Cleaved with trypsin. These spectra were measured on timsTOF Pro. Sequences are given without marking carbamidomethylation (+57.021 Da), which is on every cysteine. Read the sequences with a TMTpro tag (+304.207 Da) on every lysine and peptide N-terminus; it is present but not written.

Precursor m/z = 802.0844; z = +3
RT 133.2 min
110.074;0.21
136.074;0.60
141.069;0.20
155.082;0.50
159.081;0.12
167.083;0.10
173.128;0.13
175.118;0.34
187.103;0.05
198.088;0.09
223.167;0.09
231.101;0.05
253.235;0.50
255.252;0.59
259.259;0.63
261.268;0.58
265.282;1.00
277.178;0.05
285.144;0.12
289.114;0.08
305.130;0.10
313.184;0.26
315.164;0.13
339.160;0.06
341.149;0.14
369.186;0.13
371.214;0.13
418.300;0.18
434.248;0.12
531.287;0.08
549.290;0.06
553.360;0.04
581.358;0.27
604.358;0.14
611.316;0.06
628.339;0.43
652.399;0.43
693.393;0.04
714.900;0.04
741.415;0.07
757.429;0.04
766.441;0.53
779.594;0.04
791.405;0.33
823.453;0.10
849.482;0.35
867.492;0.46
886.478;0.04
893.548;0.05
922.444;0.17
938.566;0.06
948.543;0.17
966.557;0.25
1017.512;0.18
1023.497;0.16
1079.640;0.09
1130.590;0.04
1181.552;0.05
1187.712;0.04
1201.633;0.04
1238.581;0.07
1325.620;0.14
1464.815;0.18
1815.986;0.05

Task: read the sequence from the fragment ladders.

Precursor record: m/z 802.0844 | charge 3+ | neutral mass 2403.231 Da.

y-ion series, C-terminus onward, starting at 19.018 (water plus a proton):
y1 175.118: +156.100 = R
y ion 531.287: +356.169 = residues left unassigned
y ion 628.339: +97.052 = P
y ion 791.405: +163.066 = Y
y ion 922.444: +131.039 = M
y ion 1023.497: +101.053 = T
y ion 1181.552: +158.055 = a mass that would fit A + S, or G + T
y ion 1238.581: +57.029 = G
y ion 1325.620: +87.039 = S
From the last y ion to the intact peptide (MH+): 1078.62 = residues left unassigned

Stepping through the b ions from the N-terminus, beginning from a proton (1.007):
b1 418.300: +417.293 = L/I with the terminal +304.21
b2 581.358: +163.058 = Y
b3 652.399: +71.041 = A
b4 766.441: +114.042 = N
b5 867.492: +101.051 = T
b6 966.557: +99.065 = V
b7 1079.640: +113.083 = L/I

Sequence with mass gaps: LYANTVLSG<158.055>TMYP<356.169>R. Each L may be isoleucine.

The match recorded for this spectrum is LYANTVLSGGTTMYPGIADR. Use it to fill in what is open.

The gap of 158.055 is GT, calculated 158.069.
The gap of 356.169 is GIAD, calculated 356.170.
Calculated mass 2403.243 Da; observed 2403.231 Da.

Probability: 0.99
Fragment assignments: imm Y at 136.074 | internal-PG at 155.082 | y1+ at 175.118 | internal-NTV at 315.164 | b1+ at 418.300 | y5+ at 531.287 | a2+ at 553.360 | b2+ at 581.358 | y6-NH3+ at 611.316 | y6+ at 628.339 | b3+ at 652.399 | b4+ at 766.441 | y7+ at 791.405 | b5-H2O+ at 849.482 | b5+ at 867.492 | y8+ at 922.444 | a6+ at 938.566 | b6-H2O+ at 948.543 | b6+ at 966.557 | y9+ at 1023.497 | b7+ at 1079.640 | y11+ at 1181.552 | y12+ at 1238.581 | y13+ at 1325.620 | b12-H2O+ at 1464.815